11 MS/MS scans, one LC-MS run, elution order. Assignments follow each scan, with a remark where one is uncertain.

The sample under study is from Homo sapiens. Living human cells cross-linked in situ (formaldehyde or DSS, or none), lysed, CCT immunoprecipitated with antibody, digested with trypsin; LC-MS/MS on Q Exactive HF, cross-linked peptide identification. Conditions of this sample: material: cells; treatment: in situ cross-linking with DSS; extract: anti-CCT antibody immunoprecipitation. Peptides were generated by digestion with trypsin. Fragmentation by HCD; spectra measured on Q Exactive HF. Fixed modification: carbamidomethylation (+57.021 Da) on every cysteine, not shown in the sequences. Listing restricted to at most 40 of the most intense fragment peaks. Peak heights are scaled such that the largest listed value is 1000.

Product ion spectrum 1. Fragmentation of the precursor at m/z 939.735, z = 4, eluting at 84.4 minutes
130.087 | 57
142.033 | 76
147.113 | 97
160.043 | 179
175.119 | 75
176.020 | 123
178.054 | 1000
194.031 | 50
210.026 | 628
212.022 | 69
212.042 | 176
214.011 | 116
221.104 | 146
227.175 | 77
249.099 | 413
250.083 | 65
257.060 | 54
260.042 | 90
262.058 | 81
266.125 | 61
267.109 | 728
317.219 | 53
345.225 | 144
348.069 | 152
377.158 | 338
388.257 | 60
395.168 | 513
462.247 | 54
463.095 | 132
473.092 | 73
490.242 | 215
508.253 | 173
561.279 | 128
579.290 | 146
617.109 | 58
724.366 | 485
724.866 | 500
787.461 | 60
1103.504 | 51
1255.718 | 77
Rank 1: EHQLASASELPLGSRPAPQPPVPRPEHCEGAAAGLK as its M+1 isotope
Assignment confidence: 0.55
Measured neutral mass: 3754.911 Da (M+1 peak)
Ions assigned: y1-NH3 = 130.09; y1 = 147.11; b2-H2O = 249.10; b2 = 267.11; y3 = 317.22; b3-H2O = 377.16; y4 = 388.26; b3 = 395.17; b4-H2O = 490.24; b4 = 508.25; b5-H2O = 561.28; b5 = 579.29

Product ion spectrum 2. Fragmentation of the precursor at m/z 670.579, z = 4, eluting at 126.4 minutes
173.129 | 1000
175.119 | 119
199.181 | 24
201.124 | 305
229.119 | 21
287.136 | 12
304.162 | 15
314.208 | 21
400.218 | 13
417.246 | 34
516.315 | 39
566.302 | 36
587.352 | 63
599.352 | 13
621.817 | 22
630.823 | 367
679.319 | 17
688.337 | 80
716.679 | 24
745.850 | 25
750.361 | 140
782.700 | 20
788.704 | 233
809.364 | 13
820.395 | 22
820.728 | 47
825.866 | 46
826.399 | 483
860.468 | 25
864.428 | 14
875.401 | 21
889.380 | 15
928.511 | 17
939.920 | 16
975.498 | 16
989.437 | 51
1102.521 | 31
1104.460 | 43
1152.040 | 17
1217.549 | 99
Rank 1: SLLDTLREVCDDERDCIAVLER as its M+2 isotope
Assignment confidence: 0.99
Measured neutral mass: 2678.287 Da (M+2 peak)
Ions assigned: a2 = 173.13; y1 = 175.12; b2 = 201.12; int. LD = 229.12; y2-NH3 = 287.14; y2 = 304.16; b3 = 314.21; y3-NH3 = 400.22; y3 = 417.25; y4 = 516.32; y9^2 = 566.30; y5 = 587.35; y10-H2O^2 = 621.82; y10^2 = 630.82; y11^2 = 688.34; y17^3 = 716.68; y12^2 = 745.85; y18^3 = 750.36; y19^3 = 788.70; y13^2 = 825.87; y20^3 = 826.40; y7 = 860.47; y14^2 = 875.40; b8 = 928.51; y15^2 = 939.92; y8 = 975.50; b16^2 = 989.44

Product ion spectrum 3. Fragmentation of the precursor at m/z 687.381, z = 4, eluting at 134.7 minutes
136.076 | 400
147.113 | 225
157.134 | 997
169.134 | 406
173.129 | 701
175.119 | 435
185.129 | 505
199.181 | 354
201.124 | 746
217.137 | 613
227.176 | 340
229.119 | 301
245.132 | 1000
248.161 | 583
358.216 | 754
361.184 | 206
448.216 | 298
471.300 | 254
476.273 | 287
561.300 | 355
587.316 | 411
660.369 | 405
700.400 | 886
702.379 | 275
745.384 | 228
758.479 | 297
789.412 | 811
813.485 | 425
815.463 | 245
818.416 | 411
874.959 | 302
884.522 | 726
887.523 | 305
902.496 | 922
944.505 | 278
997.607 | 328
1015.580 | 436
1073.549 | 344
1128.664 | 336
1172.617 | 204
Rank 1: KTSQAALLALLEQELIERFDVETK as its M+1 isotope
Assignment confidence: 0.90
Measured neutral mass: 2745.495 Da (M+1 peak)
Ions assigned: y1 = 147.11; y2 = 248.16; y4 = 476.27; b6 = 587.32; b7 = 700.40; y12-NH3^2 = 745.38; b8 = 813.49; y13^2 = 818.42; y14^2 = 874.96; b9 = 884.52; b10 = 997.61

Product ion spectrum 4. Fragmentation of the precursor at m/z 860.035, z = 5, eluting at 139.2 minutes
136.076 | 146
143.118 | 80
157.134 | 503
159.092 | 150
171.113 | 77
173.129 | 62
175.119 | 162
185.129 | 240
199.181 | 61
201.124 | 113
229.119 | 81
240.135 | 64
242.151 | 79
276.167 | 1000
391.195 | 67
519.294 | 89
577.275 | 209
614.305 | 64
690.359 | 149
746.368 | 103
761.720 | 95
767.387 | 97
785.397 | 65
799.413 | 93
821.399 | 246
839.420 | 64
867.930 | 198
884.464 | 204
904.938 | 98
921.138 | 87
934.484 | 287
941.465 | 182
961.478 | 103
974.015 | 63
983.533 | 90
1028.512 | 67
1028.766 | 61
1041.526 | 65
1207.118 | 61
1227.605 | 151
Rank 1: AIFTGHSAVVEDVAWHLLHESLFGSVADDQKLMIWDTR as its M+2 isotope
Assignment confidence: 0.99
Measured neutral mass: 4295.139 Da (M+2 peak)
Ions assigned: int. AV-CO = 143.12; a2 = 157.13; W immonium = 159.09; int. AV = 171.11; int. SL-CO = 173.13; y1 = 175.12; b2 = 185.13; int. SL = 201.12; int. VE = 229.12; y2 = 276.17; y3 = 391.20; y4 = 577.28; b12^2 = 614.31; y5 = 690.36; y12^2 = 746.37; b21^3 = 767.39; b8 = 785.40; y6 = 821.40; y14^2 = 839.42; y15^2 = 867.93; b9 = 884.46; y7 = 934.48; y16^2 = 941.47; b18^2 = 974.02; b10 = 983.53; y18^2 = 1041.53; b22^2 = 1207.12; b12 = 1227.61

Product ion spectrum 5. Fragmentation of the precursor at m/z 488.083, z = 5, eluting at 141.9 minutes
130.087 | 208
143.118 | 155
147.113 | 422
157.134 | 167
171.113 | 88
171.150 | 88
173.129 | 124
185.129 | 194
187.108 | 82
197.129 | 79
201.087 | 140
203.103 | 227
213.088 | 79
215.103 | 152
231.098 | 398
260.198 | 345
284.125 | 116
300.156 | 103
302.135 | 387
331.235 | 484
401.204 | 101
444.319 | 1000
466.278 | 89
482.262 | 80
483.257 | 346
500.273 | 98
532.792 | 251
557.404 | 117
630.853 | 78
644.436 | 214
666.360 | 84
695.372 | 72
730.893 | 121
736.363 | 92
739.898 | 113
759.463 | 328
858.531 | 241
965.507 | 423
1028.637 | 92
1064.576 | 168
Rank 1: TKVHAELADVLTEAVVDSILAIK as its M+1 isotope
Assignment confidence: 0.99
Measured neutral mass: 2435.379 Da (M+1 peak)
Ions assigned: y1-NH3 = 130.09; int. AV-CO = 143.12; y1 = 147.11; int. LA-CO = 157.13; int. AV = 171.11; int. LA = 185.13; int. DV-CO = 187.11; int. AE = 201.09; int. TE-CO = 203.10; int. TE-H2O = 213.09; int. DV = 215.10; int. TE = 231.10; y2 = 260.20; int. TEA-H2O = 284.13; int. LAD = 300.16; int. TEA = 302.14; y3 = 331.24; int. TEAV = 401.20; y4 = 444.32; b4 = 466.28; b9^2 = 483.26; b10^2 = 532.79; y5 = 557.40; b12-H2O^2 = 630.85; y6 = 644.44; b6 = 666.36; b13-H2O^2 = 695.37; b14-H2O^2 = 730.89; b14^2 = 739.90; y7 = 759.46; y8 = 858.53; b9 = 965.51; y10 = 1028.64; b10 = 1064.58

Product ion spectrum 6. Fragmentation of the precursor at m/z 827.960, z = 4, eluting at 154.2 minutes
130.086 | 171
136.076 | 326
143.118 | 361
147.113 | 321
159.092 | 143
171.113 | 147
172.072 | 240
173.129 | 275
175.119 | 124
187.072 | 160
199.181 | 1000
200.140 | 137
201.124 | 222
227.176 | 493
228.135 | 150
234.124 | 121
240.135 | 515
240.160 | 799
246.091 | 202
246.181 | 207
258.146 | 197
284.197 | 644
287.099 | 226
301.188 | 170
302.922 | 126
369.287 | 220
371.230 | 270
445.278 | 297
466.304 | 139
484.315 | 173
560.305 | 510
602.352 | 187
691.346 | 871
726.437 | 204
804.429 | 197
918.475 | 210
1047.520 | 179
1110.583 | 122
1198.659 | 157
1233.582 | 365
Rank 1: IIGINGDFFANMVVDAVLAIKYTDIRGQPR as its M+2 isotope
Assignment confidence: 0.30
Competing matches: IIGIN(deam)GDFFANMVVDAVLAIKYTDIRGQPR as its M+1 isotope (confidence 0.10)
Either deamidation, or the instrument picked a heavier isotope.
Measured neutral mass: 3307.811 Da (M+2 peak)
Ions assigned (first sequence): Y immonium = 136.08; y1 = 175.12; a2 = 199.18; b2 = 227.18; b3 = 284.20; int. NGD = 287.10; y6 = 726.44

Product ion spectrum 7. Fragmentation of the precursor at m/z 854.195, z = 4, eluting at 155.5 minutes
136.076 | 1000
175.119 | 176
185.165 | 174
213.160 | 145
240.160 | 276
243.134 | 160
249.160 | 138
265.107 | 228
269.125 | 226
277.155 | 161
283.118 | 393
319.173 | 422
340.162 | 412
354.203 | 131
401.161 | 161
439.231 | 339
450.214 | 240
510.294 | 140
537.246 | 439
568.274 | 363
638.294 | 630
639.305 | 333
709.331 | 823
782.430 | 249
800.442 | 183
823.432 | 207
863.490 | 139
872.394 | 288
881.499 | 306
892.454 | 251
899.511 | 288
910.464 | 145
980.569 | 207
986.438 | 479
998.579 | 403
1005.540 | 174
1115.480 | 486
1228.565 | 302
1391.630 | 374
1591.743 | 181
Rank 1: RVLESKSVVPGGGAVEAALSIYLENYATSMGSR as its M+2 isotope
Assignment confidence: 0.90
Measured neutral mass: 3412.751 Da (M+2 peak)
Ions assigned: Y immonium = 136.08; y1 = 175.12; int. VL-CO = 185.17; int. VL = 213.16; int. LE = 243.13; int. IY-CO = 249.16; y5^2 = 269.13; int. IY = 277.16; y3 = 319.17; int. PGGGA = 340.16; int. PGGGAV = 439.23; y4 = 450.21; y5 = 537.25; y6 = 638.29; y7 = 709.33; y8 = 872.39; y9 = 986.44; y10 = 1115.48; y11 = 1228.57; y12 = 1391.63; y14 = 1591.74

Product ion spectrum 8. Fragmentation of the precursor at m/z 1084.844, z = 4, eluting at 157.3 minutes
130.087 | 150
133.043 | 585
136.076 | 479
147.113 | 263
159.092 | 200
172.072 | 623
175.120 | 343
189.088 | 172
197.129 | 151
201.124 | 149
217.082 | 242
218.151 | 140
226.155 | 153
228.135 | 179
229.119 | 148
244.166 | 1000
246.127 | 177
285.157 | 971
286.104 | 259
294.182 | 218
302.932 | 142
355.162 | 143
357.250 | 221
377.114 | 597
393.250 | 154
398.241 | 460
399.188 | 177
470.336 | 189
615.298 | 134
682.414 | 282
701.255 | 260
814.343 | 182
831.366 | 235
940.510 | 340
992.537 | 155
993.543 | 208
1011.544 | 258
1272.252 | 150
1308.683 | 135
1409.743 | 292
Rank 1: SECLNNIGDSSPLIRATVGILITTIASKGELQNWPDLLPK as its M+2 isotope
Assignment confidence: 0.60
Measured neutral mass: 4335.347 Da (M+2 peak)
Ions assigned: y1-NH3 = 130.09; C(cam) immonium = 133.04; y1 = 147.11; W immonium = 159.09; a2 = 189.09; b2 = 217.08; y2-H2O = 226.16; y2 = 244.17; int. NIG = 285.16; y3 = 357.25; b3 = 377.11; y4 = 470.34; y6 = 682.41; b6-NH3 = 701.26; b7-NH3 = 814.34; b7 = 831.37; y12 = 1409.74

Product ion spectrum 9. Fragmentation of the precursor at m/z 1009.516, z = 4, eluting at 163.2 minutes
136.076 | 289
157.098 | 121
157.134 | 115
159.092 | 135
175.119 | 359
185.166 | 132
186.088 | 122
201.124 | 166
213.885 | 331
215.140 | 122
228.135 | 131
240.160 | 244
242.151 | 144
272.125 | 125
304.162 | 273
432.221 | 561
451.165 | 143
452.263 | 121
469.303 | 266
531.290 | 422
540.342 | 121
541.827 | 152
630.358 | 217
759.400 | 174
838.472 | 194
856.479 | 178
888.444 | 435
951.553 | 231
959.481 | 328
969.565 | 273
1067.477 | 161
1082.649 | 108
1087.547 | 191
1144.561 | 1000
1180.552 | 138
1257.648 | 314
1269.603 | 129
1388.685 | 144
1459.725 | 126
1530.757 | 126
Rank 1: RIAKASGATILSTLAN(deam)LEGEETFEAAMLGQAEEVVQER as its M+1 isotope
Assignment confidence: 0.70
Competing matches: RIAKASGATILSTLANLEGEETFEAAMLGQAEEVVQER as its M+2 isotope (confidence 0.15)
Either deamidation, or the instrument picked a heavier isotope.
Measured neutral mass: 4034.035 Da (M+1 peak)
Ions assigned (first sequence): y1 = 175.12; int. GQ = 186.09; int. LS = 201.12; int. TI = 215.14; int. VQ = 228.14; int. EAA = 272.13; y2 = 304.16; y3 = 432.22; y4 = 531.29; y5 = 630.36; y6 = 759.40; y7 = 888.44; y8 = 959.48; y9 = 1087.55; y10 = 1144.56; y11 = 1257.65; y12 = 1388.69; y13 = 1459.73; y14 = 1530.76

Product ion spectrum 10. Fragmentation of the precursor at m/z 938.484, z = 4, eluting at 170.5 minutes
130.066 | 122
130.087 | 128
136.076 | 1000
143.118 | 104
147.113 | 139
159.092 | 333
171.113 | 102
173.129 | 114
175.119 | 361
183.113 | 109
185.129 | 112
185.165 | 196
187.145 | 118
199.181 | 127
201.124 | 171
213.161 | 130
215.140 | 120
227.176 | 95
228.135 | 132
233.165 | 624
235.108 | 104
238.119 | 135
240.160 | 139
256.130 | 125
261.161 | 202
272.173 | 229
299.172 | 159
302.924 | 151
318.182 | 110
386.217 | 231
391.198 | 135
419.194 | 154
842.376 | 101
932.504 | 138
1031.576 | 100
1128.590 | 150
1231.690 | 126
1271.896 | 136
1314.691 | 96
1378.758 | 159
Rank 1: FIPSAYPYYASAFSMMLGLFIFSIVFLHMKEK as its M+2 isotope
Assignment confidence: 0.60
Measured neutral mass: 3749.907 Da (M+2 peak)
Ions assigned: y1-NH3 = 130.09; Y immonium = 136.08; y1 = 147.11; a2 = 233.17; int. PSA-H2O = 238.12; int. PSA = 256.13; b2 = 261.16; int. GLF = 318.18; int. PSAY = 419.19; y7 = 932.50; y8 = 1031.58; y10 = 1231.69; y11 = 1378.76

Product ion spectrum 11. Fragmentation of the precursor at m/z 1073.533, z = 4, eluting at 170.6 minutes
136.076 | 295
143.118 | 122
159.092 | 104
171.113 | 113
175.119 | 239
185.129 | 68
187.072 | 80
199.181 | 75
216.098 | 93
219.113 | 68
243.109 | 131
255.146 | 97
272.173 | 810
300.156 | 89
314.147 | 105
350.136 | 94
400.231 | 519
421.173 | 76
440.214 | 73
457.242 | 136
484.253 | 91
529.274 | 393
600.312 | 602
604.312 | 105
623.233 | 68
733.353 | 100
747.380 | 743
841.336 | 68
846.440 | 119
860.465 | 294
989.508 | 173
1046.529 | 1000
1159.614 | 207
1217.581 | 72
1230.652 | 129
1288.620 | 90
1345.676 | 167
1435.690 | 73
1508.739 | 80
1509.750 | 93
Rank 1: GLSQAFELDQQAFSVGLNQAIAFTGDAYDAIGELFAEQPR as its M+3 isotope
Assignment confidence: 0.90
Competing matches: GLSQAFELDQQAFSVGLN(deam)QAIAFTGDAYDAIGELFAEQPR as its M+2 isotope (confidence 0.05)
Either deamidation, or the instrument picked a heavier isotope.
Measured neutral mass: 4290.103 Da (M+3 peak)
Ions assigned (first sequence): Y immonium = 136.08; a2 = 143.12; b2 = 171.11; y1 = 175.12; int. AI = 185.13; int. DA = 187.07; int. SQ = 216.10; int. AF = 219.11; int. NQ = 243.11; y2-NH3 = 255.15; y2 = 272.17; int. DAI = 300.16; int. NQA = 314.15; int. DAY = 350.14; y3 = 400.23; int. FTGD = 421.17; b5-NH3 = 440.21; b5 = 457.24; y4 = 529.27; y5 = 600.31; b6 = 604.31; b7 = 733.35; y6 = 747.38; b8 = 846.44; y7 = 860.47; y8 = 989.51; y9 = 1046.53; y10 = 1159.61; b11 = 1217.58; y11 = 1230.65; b12 = 1288.62; y12 = 1345.68; b13 = 1435.69; y13 = 1508.74; y13 13C = 1509.75